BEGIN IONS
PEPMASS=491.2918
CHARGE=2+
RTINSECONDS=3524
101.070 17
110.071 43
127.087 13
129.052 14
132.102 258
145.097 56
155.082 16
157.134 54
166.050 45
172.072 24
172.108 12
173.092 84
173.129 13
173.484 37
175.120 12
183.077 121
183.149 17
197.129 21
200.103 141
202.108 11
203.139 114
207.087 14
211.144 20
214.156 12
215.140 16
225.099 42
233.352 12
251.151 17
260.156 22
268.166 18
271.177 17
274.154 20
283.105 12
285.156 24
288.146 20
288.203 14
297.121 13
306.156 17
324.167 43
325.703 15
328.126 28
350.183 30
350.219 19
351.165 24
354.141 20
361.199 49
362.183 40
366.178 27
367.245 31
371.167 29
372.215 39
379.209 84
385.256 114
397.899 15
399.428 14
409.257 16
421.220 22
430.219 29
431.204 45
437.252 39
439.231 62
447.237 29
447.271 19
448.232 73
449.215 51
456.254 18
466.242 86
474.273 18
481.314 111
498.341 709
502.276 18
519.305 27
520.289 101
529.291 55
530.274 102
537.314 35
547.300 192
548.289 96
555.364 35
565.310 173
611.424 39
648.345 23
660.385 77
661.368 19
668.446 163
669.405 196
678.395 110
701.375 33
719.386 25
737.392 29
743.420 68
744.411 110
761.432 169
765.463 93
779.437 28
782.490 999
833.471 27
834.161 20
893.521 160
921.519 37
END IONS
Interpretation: QIHSVITAI
Estimated probability: 99%
Chemical formula: C44H76N12O13; Monoisotopic mass: 980.5655 Da; Error: +3.6 ppm; Bonds covered: 6 of 8; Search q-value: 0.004; Protein: Probable ATP-dependent RNA helicase DDX20 (DDX20, Q9UHI6); Position in protein: 145-153; Precursor neutral mass: 980.569 Da
Peak assignments: y1 at 132.102 | y2 at 203.139 | b3 at 379.209 | b4 at 466.242 | b5 at 565.310 | b6 at 678.395 | b7 at 779.437 | b3-H2O at 361.199 | b3-NH3 at 362.183 | b4-H2O at 448.232 | b4-NH3 at 449.215 | b5-H2O at 547.300 | b5-NH3 at 548.289 | b5-H2O++ at 274.154 | b6-H2O at 660.385 | b6-NH3 at 661.368 | b7-H2O at 761.432 | a1 at 101.070 | a2 at 214.156 | a5 at 537.314 | int(HSV-H2O) at 306.156 | int(HSV) at 324.167 | int(IHSV) at 437.252 | immonium H at 110.071

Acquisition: This sample is of Homo sapiens origin. The sample: run type: fraction series; strain: SK-N-MC expressing HLA-A*02:01; material: cells; health: Ewing sarcoma; treatment: untreated; extract: HLA class I peptides (bb7.2 immunoprecipitation); fraction: 1. Was there a digestion step? No, the peptides were measured without protease treatment. Data were collected on Orbitrap Fusion.